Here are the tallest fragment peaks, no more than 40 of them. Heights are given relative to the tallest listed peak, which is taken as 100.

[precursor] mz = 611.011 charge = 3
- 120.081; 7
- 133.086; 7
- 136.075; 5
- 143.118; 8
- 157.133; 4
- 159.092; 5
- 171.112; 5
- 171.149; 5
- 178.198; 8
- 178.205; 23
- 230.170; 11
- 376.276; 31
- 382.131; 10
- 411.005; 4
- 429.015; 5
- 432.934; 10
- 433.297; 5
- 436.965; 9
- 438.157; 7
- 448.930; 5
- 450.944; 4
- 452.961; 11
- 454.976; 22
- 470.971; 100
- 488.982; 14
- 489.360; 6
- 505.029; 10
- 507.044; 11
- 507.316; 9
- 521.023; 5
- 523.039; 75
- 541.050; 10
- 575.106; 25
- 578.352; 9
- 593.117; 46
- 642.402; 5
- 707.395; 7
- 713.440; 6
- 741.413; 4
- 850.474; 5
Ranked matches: {"VAGAVTELIQAAEAMK[+229.1629]": "90%"}
Modifications: a TMT 6/10/11-plex tag on K16; Formula: C77[13C]4H140N19[15N]O25S; Protein match: Talin-2 (Tln2, Q71LX4); Protein positions: 2188-2203; Taxon: Mus musculus; Observed mass: 1830.011 Da; Order not fixed by the main ion series: V1-A2, G3-L8, I9-A12
Matched peaks: 143.118 = a2+, 171.112 = b2+, 230.170 = tag ion, 376.276 = y1+, 507.316 = y2+, 578.352 = y3+, 707.395 = y4+, 741.413 = b8+

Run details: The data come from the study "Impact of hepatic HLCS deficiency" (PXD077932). Taxonomy: Mus musculus. Experimental condition: run type: fraction series; material: liver; genotype: Hlcs floxed; time: 24 h fasted; tmt mix: eGFP-injected control and iCre-injected Hlcs liver knockout; fraction: 6. Protease: trypsin. Mass spectrometer: Orbitrap Fusion Lumos. Fragmentation method: HCD.